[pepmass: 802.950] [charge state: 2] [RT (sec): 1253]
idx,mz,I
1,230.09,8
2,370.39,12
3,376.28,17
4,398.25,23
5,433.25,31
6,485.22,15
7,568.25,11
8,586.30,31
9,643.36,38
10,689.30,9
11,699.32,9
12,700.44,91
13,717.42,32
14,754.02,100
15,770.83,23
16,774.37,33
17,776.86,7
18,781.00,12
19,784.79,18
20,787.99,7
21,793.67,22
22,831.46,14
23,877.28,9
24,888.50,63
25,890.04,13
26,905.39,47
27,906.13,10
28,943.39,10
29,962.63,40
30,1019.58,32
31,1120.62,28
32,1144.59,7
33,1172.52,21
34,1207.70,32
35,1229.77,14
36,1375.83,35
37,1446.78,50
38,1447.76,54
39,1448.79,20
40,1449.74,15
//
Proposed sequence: (tmt)-PASTMGMGPLGK(tmt) (0.99)
Formula: C64[13C]8H123N15[15N]2O19S2
Theoretical neutral mass: 1603.8832 Da
Source protein: Treacle protein (TCOF1, Q13428)
Residues whose order the peaks leave open: P1-A2, P9-L10
Peak labels: {"376.28": "y1", "433.25": "y2", "643.36": "y4", "700.44": "y5", "831.46": "y6", "888.50": "y7", "1019.58": "y8", "1120.62": "y9", "1207.70": "y10", "398.25": "b2", "485.22": "b3", "586.30": "b4", "717.42": "b5", "774.37": "b6", "905.39": "b7", "962.63": "b8", "1172.52": "b10", "1229.77": "b11", "568.25": "b4-H2O", "699.32": "b5-H2O", "370.39": "a2", "689.30": "a5", "1144.59": "a10"}

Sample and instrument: The sample material stems from Homo sapiens. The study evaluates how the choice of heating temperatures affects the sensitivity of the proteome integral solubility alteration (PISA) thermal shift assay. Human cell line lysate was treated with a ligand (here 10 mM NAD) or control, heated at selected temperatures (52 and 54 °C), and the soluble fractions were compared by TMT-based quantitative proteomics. Lysates reduced (TCEP), alkylated (iodoacetamide), SP3 on-bead Lys-C/trypsin digestion, TMT labelling, pooling, high-pH reversed-phase fractionation into 24 fractions; LC-MS/MS with FAIMS on Orbitrap Fusion. Sample conditions: material: cell line lysate. Proteins were proteolysed with trypsin. Note that the data were acquired on Orbitrap Fusion with CID fragmentation. The fragment scans are low resolution (about ±0.5 m/z).